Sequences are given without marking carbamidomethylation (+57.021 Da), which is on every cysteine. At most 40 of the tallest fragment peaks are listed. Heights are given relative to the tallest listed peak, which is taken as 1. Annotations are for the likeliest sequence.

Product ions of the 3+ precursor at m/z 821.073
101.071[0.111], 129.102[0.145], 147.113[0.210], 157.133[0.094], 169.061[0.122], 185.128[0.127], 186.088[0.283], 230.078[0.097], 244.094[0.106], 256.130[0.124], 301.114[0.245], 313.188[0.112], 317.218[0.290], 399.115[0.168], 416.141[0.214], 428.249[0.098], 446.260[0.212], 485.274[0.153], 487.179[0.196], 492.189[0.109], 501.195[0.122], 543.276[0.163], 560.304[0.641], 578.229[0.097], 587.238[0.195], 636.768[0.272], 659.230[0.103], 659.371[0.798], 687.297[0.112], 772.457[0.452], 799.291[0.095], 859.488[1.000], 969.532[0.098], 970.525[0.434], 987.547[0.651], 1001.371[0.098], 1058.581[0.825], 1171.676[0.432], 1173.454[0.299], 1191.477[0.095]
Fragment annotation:
y1 147.113
y3 317.218
y4 446.260
y5 560.304
y6 659.371
y7 772.457
y8 859.488
y9 987.547
y10 1058.581
y11 1171.676
b2 186.088
b3 301.114
b4 416.141
b5 487.179
b7 659.230
b13 1191.477
y1-18 129.102
y4-18 428.249
y5-17 543.276
y9-18 969.532
y9-17 970.525
y9-18(2+) 485.274
b2-17 169.061
b4-17 399.115
b9-18 799.291
b13-18 1173.454
int LA-28 157.133
int LA 185.128
int ND 230.078
int NE 244.094
int LAQ 313.188
imm(Q) 101.071
Possible identities:
1) ANDDAGDGTTTATVLAQSIVNEGLK	0.99
Modifications: none
Monoisotopic mass: 2460.1980 Da
Matched intensity: 89%
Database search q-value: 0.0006

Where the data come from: Enzyme used for proteolysis: trypsin.